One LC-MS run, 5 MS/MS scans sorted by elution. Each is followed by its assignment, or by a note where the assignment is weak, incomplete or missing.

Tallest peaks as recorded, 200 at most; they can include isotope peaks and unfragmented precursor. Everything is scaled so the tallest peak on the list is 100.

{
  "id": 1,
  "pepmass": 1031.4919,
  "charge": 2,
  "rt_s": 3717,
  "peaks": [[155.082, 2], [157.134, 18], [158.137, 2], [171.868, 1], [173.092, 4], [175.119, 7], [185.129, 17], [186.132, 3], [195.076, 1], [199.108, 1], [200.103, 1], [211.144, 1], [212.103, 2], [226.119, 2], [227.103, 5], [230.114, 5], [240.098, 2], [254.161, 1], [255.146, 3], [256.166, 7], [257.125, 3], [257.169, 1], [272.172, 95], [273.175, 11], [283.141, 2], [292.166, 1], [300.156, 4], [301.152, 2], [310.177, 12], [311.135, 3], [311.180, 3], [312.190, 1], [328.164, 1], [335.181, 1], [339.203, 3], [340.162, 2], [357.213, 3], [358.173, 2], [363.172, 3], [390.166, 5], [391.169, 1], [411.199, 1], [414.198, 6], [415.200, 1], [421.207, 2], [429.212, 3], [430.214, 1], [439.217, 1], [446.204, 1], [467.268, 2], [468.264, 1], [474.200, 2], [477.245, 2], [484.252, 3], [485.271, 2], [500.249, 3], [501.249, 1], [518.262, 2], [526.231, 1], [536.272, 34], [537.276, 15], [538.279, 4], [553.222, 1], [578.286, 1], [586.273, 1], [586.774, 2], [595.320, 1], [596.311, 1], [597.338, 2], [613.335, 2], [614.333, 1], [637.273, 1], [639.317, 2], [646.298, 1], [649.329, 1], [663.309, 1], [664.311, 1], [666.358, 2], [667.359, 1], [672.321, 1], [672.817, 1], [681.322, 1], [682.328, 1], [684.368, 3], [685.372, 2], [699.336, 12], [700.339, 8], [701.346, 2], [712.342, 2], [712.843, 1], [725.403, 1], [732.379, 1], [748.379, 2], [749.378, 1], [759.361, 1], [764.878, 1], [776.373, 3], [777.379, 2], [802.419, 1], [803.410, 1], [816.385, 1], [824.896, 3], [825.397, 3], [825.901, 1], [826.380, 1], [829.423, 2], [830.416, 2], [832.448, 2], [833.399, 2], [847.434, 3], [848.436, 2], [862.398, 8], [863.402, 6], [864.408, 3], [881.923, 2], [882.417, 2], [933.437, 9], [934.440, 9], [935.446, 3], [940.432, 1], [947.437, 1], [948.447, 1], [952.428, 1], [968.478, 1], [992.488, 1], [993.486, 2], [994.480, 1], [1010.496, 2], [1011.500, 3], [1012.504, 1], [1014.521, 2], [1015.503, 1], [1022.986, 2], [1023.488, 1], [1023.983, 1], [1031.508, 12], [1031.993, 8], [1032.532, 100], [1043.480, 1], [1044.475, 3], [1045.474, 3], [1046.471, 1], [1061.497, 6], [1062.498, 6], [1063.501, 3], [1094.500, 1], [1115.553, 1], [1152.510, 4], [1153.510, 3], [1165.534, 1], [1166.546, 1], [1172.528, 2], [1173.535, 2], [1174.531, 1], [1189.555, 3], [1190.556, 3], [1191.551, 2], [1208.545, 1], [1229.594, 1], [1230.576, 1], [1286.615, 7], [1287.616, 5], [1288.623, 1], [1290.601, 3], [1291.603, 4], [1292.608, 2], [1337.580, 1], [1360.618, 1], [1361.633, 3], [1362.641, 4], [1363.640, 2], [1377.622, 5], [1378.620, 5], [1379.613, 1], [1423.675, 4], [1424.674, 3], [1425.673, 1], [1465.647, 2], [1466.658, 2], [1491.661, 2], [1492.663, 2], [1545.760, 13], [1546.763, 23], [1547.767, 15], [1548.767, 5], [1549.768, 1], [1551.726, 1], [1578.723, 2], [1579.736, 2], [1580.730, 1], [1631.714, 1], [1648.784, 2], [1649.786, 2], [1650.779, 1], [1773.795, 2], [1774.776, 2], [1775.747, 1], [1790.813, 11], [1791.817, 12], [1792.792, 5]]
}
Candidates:
1. [+57.0215]-LENPQHGNFNEQLPDPR - 50%
2. LE[+57.0215]NPQHGNFNEQLPDPR - 20%
Same sequence; the site is what is uncertain.
Peaks accounted for (first sequence): y1 175.119; y2-H2O 254.161; y2-NH3 255.146; y2 272.172; y2 isotope 273.175; b2 300.156; int QLP 339.203; int NPQ 340.162; b3 414.198; b3 isotope 415.200; y4 484.252; y5 597.338; b5 639.317; y12 2+ 712.342; y12 2+ isotope 712.843; y6 725.403; a6 748.379; a6 isotope 749.378; b6 776.373; b6 isotope 777.379; y14-NH3 2+ 816.385; y14 2+ 824.896; y14 2+ isotope 825.397; y14 2+ 2nd isotope 825.901; b7 833.399; y15 2+ 881.923; y15 2+ isotope 882.417; b8 947.437; b8 isotope 948.447; y8 968.478; p-NH3 2+ 1022.986; p-NH3 2+ isotope 1023.488; p-NH3 2+ 2nd isotope 1023.983; b9 1094.500; y9 1115.553; b10 1208.545; y10 1229.594; y11 1286.615; y11 isotope 1287.616; y11 2nd isotope 1288.623; b11 1337.580; y12 1423.675; y12 isotope 1424.674; y12 2nd isotope 1425.673; b12 1465.647; b12 isotope 1466.658; y13 1551.726; b13 1578.723; b13 isotope 1579.736; b13 2nd isotope 1580.730; y14 1648.784; y14 isotope 1649.786; y14 2nd isotope 1650.779; b15-NH3 1773.795; b15 1790.813; b15 isotope 1791.817

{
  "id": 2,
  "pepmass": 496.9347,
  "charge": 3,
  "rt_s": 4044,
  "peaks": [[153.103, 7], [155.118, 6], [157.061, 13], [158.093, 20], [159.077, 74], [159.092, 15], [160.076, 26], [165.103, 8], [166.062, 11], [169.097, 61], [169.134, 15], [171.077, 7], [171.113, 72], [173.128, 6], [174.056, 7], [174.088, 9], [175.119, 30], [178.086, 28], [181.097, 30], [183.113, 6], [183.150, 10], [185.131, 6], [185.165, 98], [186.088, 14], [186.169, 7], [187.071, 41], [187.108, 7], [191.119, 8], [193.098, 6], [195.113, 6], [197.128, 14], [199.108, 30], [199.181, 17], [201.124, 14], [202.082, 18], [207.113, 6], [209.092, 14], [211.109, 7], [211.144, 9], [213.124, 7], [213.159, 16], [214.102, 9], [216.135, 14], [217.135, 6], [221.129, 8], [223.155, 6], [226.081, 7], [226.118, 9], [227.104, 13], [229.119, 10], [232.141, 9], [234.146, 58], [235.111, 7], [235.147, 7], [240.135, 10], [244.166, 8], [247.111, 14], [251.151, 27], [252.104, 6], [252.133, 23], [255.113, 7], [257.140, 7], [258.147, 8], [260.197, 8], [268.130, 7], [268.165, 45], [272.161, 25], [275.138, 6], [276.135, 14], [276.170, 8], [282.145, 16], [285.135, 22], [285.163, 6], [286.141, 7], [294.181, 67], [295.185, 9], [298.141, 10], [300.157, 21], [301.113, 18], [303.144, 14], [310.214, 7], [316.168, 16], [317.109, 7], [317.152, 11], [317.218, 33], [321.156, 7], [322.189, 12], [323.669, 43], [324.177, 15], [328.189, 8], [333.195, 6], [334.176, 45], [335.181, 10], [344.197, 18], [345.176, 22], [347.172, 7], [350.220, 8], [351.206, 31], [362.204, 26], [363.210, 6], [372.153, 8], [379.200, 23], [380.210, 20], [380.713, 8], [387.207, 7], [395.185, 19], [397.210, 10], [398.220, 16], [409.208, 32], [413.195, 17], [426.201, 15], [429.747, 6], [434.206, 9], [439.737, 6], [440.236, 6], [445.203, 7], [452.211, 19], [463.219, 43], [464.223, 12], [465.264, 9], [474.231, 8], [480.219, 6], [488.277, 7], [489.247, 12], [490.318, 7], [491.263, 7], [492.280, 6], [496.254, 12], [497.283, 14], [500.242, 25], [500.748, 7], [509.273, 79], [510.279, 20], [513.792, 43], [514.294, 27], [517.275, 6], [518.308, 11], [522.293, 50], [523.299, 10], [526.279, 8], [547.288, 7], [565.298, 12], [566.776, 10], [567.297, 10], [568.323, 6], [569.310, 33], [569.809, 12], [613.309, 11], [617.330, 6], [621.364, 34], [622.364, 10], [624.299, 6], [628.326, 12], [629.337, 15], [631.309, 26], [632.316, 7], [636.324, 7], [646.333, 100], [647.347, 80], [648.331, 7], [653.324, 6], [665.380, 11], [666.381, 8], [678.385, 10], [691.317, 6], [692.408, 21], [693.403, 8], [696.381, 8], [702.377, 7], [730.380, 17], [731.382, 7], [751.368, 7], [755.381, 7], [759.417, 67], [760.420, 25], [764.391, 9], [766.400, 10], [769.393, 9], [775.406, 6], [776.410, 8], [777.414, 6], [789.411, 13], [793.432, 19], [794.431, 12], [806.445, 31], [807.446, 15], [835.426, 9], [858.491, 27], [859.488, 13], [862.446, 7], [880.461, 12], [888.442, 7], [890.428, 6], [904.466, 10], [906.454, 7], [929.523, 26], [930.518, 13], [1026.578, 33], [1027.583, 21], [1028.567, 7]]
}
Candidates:
1. [+42.0106]-YKEPAVIHFQSK - 80%
2. YK[+42.0106]EPAVIHFQSK - 5%
Same sequence; the site is what is uncertain.
Peaks accounted for (first sequence): b2-NH3 2+ 159.077; a1 178.086; y2-H2O 216.135; y2 234.146; y2 isotope 235.147; int PAV 268.165; int EPA 298.141; b2-H2O 316.168; b2-NH3 317.152; y5 2+ 323.669; b2 334.176; b2 isotope 335.181; y3-H2O 344.197; y3-NH3 345.176; int VIH 350.220; y3 362.204; y3 isotope 363.210; y6 2+ 380.210; y6 2+ isotope 380.713; int EPAV 397.210; int IHF 398.220; int HFQ 413.195; y7 2+ 429.747; b3 463.219; b3 isotope 464.223; y8 2+ 465.264; p-NH3 3+ 491.263; y4 509.273; y4 isotope 510.279; y9 2+ 513.792; y9 2+ isotope 514.294; int PAVIH 518.308; int IHFQ 526.279; y10-H2O 2+ 569.310; y10-H2O 2+ isotope 569.809; b10 2+ 628.326; b5 631.309; b5 isotope 632.316; y5 646.333; int PAVIHF 665.380; int PAVIHF isotope 666.381; b6 730.380; b6 isotope 731.382; y6 759.417; y6 isotope 760.420; y7 858.491; y7 isotope 859.488; y8 929.523; y9 1026.578; y9 isotope 1027.583

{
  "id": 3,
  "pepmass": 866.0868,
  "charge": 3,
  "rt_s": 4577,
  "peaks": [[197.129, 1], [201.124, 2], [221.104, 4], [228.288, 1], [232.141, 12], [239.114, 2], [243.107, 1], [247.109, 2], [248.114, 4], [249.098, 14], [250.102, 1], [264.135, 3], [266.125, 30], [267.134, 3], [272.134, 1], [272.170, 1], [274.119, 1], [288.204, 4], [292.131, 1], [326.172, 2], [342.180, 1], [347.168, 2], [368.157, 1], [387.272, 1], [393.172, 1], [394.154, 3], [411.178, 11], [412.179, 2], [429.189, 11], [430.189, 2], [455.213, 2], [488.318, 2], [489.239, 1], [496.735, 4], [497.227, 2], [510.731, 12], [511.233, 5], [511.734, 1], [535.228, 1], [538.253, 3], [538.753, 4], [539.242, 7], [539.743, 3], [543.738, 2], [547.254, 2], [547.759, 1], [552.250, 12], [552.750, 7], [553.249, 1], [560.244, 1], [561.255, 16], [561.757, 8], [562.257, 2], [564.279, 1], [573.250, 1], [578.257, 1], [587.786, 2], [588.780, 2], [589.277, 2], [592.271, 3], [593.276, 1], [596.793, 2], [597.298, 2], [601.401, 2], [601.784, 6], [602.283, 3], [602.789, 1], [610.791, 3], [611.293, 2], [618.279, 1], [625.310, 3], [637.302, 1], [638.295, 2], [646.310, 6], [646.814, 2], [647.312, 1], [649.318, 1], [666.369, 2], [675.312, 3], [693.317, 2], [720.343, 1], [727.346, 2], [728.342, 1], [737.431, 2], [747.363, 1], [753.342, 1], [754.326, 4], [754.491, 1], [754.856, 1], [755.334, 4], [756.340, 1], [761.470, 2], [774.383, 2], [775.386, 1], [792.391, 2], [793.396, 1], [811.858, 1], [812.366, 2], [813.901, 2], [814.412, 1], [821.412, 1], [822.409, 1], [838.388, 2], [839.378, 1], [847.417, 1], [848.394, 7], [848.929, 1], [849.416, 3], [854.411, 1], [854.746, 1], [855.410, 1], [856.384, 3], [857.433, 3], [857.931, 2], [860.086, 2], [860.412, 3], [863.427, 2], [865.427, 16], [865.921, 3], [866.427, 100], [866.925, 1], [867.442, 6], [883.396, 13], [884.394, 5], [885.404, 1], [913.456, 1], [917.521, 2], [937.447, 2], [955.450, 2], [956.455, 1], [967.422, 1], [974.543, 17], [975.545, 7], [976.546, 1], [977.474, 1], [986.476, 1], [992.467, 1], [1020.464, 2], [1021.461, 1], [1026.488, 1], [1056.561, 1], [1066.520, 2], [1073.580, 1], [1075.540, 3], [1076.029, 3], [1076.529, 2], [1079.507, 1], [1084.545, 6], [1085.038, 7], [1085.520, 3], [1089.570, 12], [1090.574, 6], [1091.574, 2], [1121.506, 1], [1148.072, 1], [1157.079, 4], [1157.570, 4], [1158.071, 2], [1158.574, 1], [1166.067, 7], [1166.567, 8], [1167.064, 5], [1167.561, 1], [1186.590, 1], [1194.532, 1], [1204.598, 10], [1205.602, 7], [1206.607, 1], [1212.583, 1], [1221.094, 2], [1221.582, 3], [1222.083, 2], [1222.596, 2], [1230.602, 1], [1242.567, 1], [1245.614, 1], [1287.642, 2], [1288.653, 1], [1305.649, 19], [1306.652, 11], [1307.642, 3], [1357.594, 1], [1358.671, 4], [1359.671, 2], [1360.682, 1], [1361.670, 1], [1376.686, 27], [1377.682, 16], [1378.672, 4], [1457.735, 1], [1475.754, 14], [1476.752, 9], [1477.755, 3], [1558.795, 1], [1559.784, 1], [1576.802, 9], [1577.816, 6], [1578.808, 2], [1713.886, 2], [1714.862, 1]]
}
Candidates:
1. HQYPVEEHTVATDDGYH[+15.9949]LTVLR - 75%
Peaks accounted for: int PV 197.129; int TV 201.124; int HT-H2O 221.104; int HT 239.114; b2-H2O 248.114; b2-NH3 249.098; b2-NH3 isotope 250.102; int QY-CO 264.135; b2 266.125; y2 288.204; int QY 292.131; int PVE 326.172; int EHT 368.157; y3 387.272; b3-H2O 411.178; b3-H2O isotope 412.179; b3 429.189; b3 isotope 430.189; int PVEE 455.213; y4 488.318; b8 2+ 510.731; b8 2+ isotope 511.233; b8 2+ 2nd isotope 511.734; b9-H2O 2+ 552.250; b9-H2O 2+ isotope 552.750; b9-H2O 2+ 2nd isotope 553.249; b9 2+ 561.255; b9 2+ isotope 561.757; b9 2+ 2nd isotope 562.257; int PVEEH 592.271; int PVEEH isotope 593.276; y5 601.401; b10-H2O 2+ 601.784; b10-H2O 2+ isotope 602.283; b10-H2O 2+ 2nd isotope 602.789; b10 2+ 610.791; b10 2+ isotope 611.293; b5 625.310; b11-H2O 2+ 637.302; b11 2+ 646.310; b11 2+ isotope 646.814; b11 2+ 2nd isotope 647.312; int PVEEHT 693.317; y6-NH3 737.431; b14 2+ 811.858; b14 2+ isotope 812.366; y15 2+ 857.433; y15 2+ isotope 857.931; p-H2O 3+ 860.086; b7 883.396; b7 isotope 884.394; b7 2nd isotope 885.404; y7 917.521; y8 974.543; y8 isotope 975.545; y8 2nd isotope 976.546; y17-H2O 2+ 977.474; y17 2+ 986.476; b8 1020.464; b8 isotope 1021.461; y19-H2O 2+ 1075.540; y19 2+ 1084.545; y19 2+ isotope 1085.038; y9 1089.570; y9 isotope 1090.574; y9 2nd isotope 1091.574; b9 1121.506; y20 2+ 1166.067; y20 2+ isotope 1166.567; y20 2+ 2nd isotope 1167.064; y20 2+ 3rd isotope 1167.561; y10-H2O 1186.590; y10 1204.598; y10 isotope 1205.602; y10 2nd isotope 1206.607; y21-H2O 2+ 1221.094; y21-NH3 2+ 1221.582; y21-NH3 2+ isotope 1222.083; y11-H2O 1287.642; y11-H2O isotope 1288.653; y11 1305.649; y11 isotope 1306.652; y12-H2O 1358.671; y12-H2O isotope 1359.671; y12-H2O 2nd isotope 1360.682; y12 1376.686; y12 isotope 1377.682; y13-H2O 1457.735; y13 1475.754; y13 isotope 1476.752; y13 2nd isotope 1477.755; y14-H2O 1558.795; y14 1576.802; y14 isotope 1577.816; y14 2nd isotope 1578.808

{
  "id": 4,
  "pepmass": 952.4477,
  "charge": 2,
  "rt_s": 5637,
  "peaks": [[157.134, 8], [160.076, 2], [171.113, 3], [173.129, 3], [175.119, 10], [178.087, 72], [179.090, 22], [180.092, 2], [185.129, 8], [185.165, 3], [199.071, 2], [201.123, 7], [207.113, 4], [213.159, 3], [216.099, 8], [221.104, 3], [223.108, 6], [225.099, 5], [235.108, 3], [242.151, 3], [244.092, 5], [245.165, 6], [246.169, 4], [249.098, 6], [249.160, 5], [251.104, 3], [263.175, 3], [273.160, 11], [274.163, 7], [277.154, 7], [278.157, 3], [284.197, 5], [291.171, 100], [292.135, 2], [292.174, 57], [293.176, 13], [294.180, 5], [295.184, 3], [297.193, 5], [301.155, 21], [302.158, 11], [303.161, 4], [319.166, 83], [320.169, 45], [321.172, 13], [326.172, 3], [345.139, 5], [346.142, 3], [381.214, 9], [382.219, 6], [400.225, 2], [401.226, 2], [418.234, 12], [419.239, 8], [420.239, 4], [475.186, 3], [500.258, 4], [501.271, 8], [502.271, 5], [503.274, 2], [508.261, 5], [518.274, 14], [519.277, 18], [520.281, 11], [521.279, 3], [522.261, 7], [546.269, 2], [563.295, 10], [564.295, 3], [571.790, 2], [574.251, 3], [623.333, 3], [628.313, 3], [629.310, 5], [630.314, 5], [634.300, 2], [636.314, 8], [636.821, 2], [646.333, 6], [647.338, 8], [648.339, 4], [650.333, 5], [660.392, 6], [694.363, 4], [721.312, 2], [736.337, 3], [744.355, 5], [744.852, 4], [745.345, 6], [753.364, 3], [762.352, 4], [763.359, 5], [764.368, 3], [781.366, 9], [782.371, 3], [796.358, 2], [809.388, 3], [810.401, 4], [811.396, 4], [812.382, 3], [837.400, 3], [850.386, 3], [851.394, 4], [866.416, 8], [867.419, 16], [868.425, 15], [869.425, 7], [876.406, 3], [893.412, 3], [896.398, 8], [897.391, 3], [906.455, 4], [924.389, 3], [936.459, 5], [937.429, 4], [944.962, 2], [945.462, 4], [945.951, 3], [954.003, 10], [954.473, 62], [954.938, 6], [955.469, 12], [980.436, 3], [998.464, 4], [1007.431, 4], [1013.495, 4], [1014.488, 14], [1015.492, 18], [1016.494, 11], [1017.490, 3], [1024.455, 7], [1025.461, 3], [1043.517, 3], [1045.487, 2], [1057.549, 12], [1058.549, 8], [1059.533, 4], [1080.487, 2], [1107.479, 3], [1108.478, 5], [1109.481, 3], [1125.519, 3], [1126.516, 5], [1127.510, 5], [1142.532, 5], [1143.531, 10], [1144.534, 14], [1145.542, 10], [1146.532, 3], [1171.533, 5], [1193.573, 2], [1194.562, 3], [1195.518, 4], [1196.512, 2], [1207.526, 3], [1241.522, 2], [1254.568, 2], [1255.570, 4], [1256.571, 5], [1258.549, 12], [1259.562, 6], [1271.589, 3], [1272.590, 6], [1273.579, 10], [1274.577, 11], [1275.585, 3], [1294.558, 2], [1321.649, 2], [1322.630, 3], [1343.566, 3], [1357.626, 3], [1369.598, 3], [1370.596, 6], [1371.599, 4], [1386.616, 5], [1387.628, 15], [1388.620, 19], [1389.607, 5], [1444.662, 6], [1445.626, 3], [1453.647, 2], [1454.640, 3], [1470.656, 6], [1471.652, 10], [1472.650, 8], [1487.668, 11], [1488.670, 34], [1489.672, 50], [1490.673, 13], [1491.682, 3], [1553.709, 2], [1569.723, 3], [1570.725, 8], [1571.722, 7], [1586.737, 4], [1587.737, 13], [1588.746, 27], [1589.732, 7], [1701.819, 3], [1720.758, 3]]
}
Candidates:
1. [+42.0106]-YLVTNEEFGYQHSFK - 75%
Peaks accounted for: a1 178.087; a1 isotope 179.090; a1 2nd isotope 180.092; y2-NH3 277.154; a2 291.171; b2-H2O 301.155; b2 319.166; int TNE 345.139; int TNE isotope 346.142; y3 381.214; b3-H2O 400.225; b3 418.234; y4-H2O 500.258; b4-H2O 501.271; b4-H2O isotope 502.271; b4-H2O 2nd isotope 503.274; y4 518.274; b4 519.277; b4 isotope 520.281; y5-H2O 628.313; y5-NH3 629.310; y5 646.333; b6-H2O 744.355; b6-NH3 745.345; b6 762.352; y6 809.388; y7 866.416; y8 1013.495; y9-NH3 1125.519; y9 1142.532; b10-NH3 1241.522; y10-NH3 1254.568; b10 1258.549; b10 isotope 1259.562; y10 1271.589; b11-NH3 1369.598; b11 1386.616

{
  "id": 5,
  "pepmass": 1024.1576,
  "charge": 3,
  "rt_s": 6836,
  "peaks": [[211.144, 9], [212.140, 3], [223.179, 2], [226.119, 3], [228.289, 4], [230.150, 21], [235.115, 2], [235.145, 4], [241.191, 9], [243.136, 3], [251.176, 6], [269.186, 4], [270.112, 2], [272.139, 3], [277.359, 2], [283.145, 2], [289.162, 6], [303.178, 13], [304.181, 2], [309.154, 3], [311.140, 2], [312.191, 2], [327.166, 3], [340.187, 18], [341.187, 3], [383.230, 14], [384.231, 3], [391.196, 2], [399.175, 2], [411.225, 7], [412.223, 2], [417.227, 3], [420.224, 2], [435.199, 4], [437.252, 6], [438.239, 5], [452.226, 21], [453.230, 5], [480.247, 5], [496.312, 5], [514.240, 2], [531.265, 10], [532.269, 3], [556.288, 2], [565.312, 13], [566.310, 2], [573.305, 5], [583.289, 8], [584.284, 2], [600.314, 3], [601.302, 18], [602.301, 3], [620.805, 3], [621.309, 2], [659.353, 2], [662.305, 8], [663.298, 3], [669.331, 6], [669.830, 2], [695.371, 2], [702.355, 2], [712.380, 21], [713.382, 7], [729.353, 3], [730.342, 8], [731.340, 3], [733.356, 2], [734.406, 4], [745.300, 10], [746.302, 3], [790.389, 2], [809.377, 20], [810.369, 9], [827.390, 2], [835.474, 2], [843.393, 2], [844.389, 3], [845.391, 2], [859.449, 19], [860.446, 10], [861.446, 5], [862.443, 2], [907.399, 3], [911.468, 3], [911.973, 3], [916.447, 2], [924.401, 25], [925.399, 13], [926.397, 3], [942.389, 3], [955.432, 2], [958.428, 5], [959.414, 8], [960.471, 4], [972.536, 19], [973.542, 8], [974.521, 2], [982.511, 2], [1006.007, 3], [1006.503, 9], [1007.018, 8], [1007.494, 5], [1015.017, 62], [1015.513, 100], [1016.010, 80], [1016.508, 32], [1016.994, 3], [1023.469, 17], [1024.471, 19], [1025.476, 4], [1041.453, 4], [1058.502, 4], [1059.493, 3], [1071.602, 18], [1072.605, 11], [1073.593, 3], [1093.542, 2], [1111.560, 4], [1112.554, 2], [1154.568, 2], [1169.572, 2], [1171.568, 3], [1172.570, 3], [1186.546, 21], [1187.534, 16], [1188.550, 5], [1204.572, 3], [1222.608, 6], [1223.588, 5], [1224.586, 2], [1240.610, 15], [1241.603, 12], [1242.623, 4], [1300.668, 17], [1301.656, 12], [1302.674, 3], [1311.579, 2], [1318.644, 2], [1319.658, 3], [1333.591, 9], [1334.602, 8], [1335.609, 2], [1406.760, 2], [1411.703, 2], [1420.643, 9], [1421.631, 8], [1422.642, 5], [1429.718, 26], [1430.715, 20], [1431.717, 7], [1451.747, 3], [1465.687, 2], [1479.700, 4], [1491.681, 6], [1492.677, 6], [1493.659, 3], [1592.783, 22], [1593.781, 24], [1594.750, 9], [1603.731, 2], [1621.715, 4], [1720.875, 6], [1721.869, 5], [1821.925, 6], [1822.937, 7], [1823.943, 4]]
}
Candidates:
1. [+42.0106]-LLNIKNDEEEPLEASFYVDFMNNQR - 85%
Modifications: acetylation on the N-terminus
Elemental formula: C135H204N34O46S
Peaks accounted for: a2 241.191; b2-H2O 251.176; b2 269.186; y2 303.178; y2 isotope 304.181; int EPL 340.187; b3 383.230; b3 isotope 384.231; int PLEA 411.225; y3 417.227; b4 496.312; y4-NH3 514.240; y4 531.265; y4 isotope 532.269; b9 2+ 556.288; b10 2+ 620.805; b10 2+ isotope 621.309; y5 662.305; b11 2+ 669.331; b11 2+ isotope 669.830; b13 2+ 790.389; y6 809.377; b7-H2O 835.474; y15-NH3 2+ 907.399; y7 924.401; y7 isotope 925.399; y7 2nd isotope 926.397; b8 982.511; b17-H2O 2+ 1015.513; b17-H2O 2+ isotope 1016.010; b17-H2O 2+ 2nd isotope 1016.508; b9-H2O 1093.542; b9 1111.560; b9 isotope 1112.554; y9 1186.546; b10-H2O 1222.608; b10-NH3 1223.588; b10-NH3 isotope 1224.586; b10 1240.610; b10 isotope 1241.603; b11-H2O 1319.658; y10 1333.591; y10 isotope 1334.602; y10 2nd isotope 1335.609; y11 1420.643; y12 1491.681; y12 isotope 1492.677

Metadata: The sample was prepared from Bombyx mori. The sample: material: whole animal; time: egg, freshly laid (white); stage: egg. Digestion protease: trypsin. Instrument: Orbitrap Exploris 480 (fragmentation by HCD).